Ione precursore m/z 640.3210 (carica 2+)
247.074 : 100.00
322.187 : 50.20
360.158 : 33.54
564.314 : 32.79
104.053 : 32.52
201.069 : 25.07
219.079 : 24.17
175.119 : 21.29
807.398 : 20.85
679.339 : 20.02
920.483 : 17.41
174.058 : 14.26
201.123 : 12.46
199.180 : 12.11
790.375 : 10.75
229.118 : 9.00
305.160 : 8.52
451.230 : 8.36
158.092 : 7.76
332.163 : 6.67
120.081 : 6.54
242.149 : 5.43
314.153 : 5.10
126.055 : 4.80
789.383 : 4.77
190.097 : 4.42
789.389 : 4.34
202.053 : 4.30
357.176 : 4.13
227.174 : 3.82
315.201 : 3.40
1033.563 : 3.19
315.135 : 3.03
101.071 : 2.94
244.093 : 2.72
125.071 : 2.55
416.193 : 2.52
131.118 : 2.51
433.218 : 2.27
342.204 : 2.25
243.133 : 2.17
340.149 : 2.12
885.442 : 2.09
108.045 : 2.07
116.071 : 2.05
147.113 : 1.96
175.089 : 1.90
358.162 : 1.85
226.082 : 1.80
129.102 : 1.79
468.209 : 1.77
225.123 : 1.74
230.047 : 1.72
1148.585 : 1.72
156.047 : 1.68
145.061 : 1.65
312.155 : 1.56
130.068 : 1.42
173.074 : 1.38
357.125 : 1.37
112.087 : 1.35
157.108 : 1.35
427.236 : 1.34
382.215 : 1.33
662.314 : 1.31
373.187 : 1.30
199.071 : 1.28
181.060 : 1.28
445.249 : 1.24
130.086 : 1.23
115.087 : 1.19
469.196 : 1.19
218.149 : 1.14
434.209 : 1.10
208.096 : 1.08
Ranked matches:
* MDILQDLEFR 0.99
Modified residues: none
Calculated monoisotopic mass: 1278.6278 Da
Intensity explained: 80%
Bond coverage: 9 of 9
From protein: Tyrosine--tRNA ligase (tyrS, A0A0B6ASW1)
Protein positions: 1-10
Peak identities: 175.12 [y1]; 322.19 [y2]; 451.23 [y3]; 564.31 [y4]; 679.34 [y5]; 807.40 [y6]; 920.48 [y7]; 1033.56 [y8]; 1148.59 [y9]; 247.07 [b2]; 360.16 [b3]; 157.11 [y1-H2O]; 158.09 [y1-NH3]; 305.16 [y2-NH3]; 433.22 [y3-H2O]; 662.31 [y5-NH3]; 789.39 [y6-H2O]; 790.38 [y6-NH3]; 219.08 [a2]; 332.16 [a3]; 199.18 [int. IL-CO]; 201.12 [int. DI-CO]; 225.12 [int. LE-H2O]; 227.17 [int. IL]; 229.12 [int. DI]; 242.15 [int. LQ]; 243.13 [int. LE]; 244.09 [int. QD]; 340.15 [int. DLE-H2O]; 342.20 [int. DIL]; 357.18 [int. LQD]; 358.16 [int. DLE]; 101.07 [imm(Q)]; 104.05 [imm(M)]; 112.09 [imm(R-NH3)]; 120.08 [imm(F)]

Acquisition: Sample organism: Priestia megaterium NBRC 15308 = ATCC 14581. Proteomic analysis of Priestia megaterium cells on a Q Exactive mass spectrometer. Proteolytic enzyme: trypsin. Measurements were performed with Q Exactive as the instrument.